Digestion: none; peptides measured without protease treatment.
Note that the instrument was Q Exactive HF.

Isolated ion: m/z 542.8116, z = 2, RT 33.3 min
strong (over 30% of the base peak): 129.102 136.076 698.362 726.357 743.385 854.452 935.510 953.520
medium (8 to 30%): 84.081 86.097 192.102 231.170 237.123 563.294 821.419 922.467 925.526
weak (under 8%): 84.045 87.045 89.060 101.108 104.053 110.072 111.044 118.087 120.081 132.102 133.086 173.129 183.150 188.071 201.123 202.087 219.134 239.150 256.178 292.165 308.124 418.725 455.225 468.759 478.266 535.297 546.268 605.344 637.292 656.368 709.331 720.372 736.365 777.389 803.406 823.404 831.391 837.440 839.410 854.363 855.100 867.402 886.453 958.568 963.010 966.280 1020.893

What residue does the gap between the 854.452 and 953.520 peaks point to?
Spacing 99.068 -> valine (V), residue mass 99.068.

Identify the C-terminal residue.
L/I, that is, leucine or isoleucine.

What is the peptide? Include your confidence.
- VRSGYYKVL (98%)

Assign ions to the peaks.
imm. K-NH3 (84.081); imm. L/I (86.097); imm. K (101.108); y1 (132.102); imm. Y (136.076); y2 (231.170); b2-NH3 (239.150); b2 (256.178); internal YK (292.165); internal SGY (308.124); b7-H2O^2 (418.725); a5 (535.297); b5-NH3 (546.268); b5 (563.294); a6 (698.362); b6-NH3 (709.331); b6 (726.357); b7 (854.452); a8 (925.526); b8-H2O (935.510); b8 (953.520)
Probable second peptide in the scan: YTTDRVMTV [z=2] - y1 (118.087); y2 (219.134); y5 (605.344); b5 (637.292); y6 (720.372); b6 (736.365); y7 (821.419); b7 (867.402); y8 (922.467)